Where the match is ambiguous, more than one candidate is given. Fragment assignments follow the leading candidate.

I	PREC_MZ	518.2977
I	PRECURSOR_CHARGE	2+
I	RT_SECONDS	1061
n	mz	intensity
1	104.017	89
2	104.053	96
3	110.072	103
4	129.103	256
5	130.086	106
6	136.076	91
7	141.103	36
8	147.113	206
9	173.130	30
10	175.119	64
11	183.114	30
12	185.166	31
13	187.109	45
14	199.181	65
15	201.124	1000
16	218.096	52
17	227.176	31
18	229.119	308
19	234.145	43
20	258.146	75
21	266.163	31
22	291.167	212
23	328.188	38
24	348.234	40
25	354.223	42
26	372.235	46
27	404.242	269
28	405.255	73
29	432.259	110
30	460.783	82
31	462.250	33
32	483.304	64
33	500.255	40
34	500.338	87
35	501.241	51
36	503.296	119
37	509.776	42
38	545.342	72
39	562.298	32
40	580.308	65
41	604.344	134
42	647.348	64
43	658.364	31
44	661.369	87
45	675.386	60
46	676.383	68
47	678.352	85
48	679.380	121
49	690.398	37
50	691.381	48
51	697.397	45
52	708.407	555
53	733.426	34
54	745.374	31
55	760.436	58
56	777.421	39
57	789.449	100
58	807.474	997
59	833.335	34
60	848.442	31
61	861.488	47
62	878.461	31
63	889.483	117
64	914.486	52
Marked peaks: 147.11 y1 | 545.34 y4 | 708.41 y5 | 807.47 y6 | 404.24 y6++ | 460.78 y7++ | 229.12 b2 | 328.19 b3 | 647.35 b5 | 760.44 b6 | 889.48 b7 | 129.10 y1-H2O | 130.09 y1-NH3 | 258.15 y2-H2O | 690.40 y5-H2O | 691.38 y5-NH3 | 201.12 a2 | 861.49 a7 | 562.30 internal YRIE | 136.08 Y immonium
Top candidate: DIVYRIEK
Confidence in the match: high
PTMs: none
Bonds covered: 7 of 7
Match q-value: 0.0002
Protein match: Acetyl-CoA synthetase, AMP-forming-related (MMP1274, Q6LXS4)
Residues: 126-133
Species: Methanococcus maripaludis
Measured neutral mass: 1034.581 Da

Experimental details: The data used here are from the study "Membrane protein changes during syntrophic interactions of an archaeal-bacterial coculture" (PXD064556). Species in the dataset: Nitratidesulfovibrio vulgaris str. Hildenborough and Methanococcus maripaludis S2. Experimental condition: treatment: monoculture; material: whole cells; medium: CCMA medium, anaerobic, 37 °C; time: stationary phase. Proteolytic enzyme: trypsin. MS2 spectra: HCD, acquired on Orbitrap Exploris 480.